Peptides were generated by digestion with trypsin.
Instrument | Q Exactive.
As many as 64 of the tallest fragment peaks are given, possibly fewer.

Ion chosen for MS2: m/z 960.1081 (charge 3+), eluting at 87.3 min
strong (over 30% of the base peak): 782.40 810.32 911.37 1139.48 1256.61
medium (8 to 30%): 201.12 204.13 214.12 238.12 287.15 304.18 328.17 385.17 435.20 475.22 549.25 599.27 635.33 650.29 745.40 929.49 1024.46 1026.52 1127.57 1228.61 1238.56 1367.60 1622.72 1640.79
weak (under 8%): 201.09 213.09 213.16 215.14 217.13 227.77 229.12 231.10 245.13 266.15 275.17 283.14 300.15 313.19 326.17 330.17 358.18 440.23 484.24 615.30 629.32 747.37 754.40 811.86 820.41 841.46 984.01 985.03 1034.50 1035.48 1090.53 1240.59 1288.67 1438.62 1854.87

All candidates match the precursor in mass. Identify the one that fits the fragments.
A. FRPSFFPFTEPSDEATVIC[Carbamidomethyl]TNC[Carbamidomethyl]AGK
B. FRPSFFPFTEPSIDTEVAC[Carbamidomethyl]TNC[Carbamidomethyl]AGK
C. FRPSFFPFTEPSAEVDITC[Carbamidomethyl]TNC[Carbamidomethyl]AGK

C, FRPSFFPFTEPSAEVDITC[Carbamidomethyl]TNC[Carbamidomethyl]AGK.

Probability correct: 99%
Annotation: 204.13 -> y2, 275.17 -> y3, 435.20 -> y4, 549.25 -> y5, 650.29 -> y6, 810.32 -> y7, 911.37 -> y8, 1024.46 -> y9, 1139.48 -> y10, 1238.56 -> y11, 1367.60 -> y12, 1438.62 -> y13, 1622.72 -> y15, 811.86 -> y15^2+, 304.18 -> b2, 635.33 -> b5, 782.40 -> b6, 440.23 -> b7^2+, 1026.52 -> b8, 1127.57 -> b9, 1256.61 -> b10, 1640.79 -> b14, 1854.87 -> b16, 287.15 -> b2-NH3, 747.37 -> b13-H2O^2+, 1228.61 -> a10, 201.09 -> int AE, 201.12 -> int EV-CO, 213.09 -> int TE-H2O, 215.14 -> int IT, 217.13 -> int FP-CO, 229.12 -> int EV, 231.10 -> int TE, 245.13 -> int FP, 300.15 -> int AEV, 330.17 -> int DIT, 385.17 -> int EPSA, 475.22 -> int PFTE, 484.24 -> int PSAEV, 599.27 -> int PSAEVD